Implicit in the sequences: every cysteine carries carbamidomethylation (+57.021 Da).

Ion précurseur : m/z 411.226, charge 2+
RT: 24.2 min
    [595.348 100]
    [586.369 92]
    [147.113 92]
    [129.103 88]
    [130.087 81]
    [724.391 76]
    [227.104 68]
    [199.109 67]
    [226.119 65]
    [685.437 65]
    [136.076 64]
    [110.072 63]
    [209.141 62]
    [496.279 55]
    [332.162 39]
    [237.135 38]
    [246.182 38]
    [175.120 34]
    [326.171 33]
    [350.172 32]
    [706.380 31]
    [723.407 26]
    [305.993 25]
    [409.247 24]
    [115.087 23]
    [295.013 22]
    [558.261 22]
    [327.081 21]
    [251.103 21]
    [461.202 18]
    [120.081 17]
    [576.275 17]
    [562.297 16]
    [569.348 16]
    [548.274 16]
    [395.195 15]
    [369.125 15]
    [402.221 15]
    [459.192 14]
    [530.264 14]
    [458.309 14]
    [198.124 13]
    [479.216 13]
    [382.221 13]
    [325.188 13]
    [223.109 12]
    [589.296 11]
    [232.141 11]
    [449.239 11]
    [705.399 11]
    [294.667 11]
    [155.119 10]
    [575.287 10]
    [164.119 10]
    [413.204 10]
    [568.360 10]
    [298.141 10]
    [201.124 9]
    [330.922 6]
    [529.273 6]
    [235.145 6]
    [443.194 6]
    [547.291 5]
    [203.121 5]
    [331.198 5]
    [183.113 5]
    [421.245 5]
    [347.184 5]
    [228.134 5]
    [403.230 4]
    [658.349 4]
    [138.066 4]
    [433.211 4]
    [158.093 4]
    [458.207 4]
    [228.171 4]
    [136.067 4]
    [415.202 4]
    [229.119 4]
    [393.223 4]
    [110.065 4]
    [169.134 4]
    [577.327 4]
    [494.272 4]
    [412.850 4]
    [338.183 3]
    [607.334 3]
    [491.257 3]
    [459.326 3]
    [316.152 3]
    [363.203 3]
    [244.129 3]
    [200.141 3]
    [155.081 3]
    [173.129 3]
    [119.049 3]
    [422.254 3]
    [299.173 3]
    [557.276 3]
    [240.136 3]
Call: PQ[Deamidated]VSYVK - high, 99%
Modified residues: deamidation on Q2
Chemical formula: C38H60N8O12
Theoretical neutral mass: 820.4331 Da
Explained intensity: 53%
Protein: FERM, ARHGEF and pleckstrin domain-containing protein 2 (FARP2, O94887)
Residues: 432-438
Order not shown by the fragments: none
Ions assigned: 595.348: y5; 147.113: y1; 129.103: y1-H2O; 130.087: y1-NH3; 724.391: y6; 227.104: b2; 199.109: a2; 136.076: immonium Y; 496.279: y4; 332.162: int(VSY-H2O); 246.182: y2; 326.171: b3; 350.172: int(VSY); 706.380: y6-H2O; 409.247: y3; 558.261: b5-H2O; 251.103: int(SY); 576.275: b5; 548.274: a5; 395.195: b4-H2O; 402.221: precursor-H2O++; 479.216: int(Q[Deamidated]VSY); 223.109: int(SY-CO); 449.239: int(VSYV); 413.204: b4; 298.141: int(Q[Deamidated]VS-H2O); 201.124: int(Q[Deamidated]V-CO); 228.171: y2-H2O; 229.119: int(Q[Deamidated]V); 316.152: int(Q[Deamidated]VS)

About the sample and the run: Sample source (organism): Homo sapiens. Peptides were fragmented with HCD.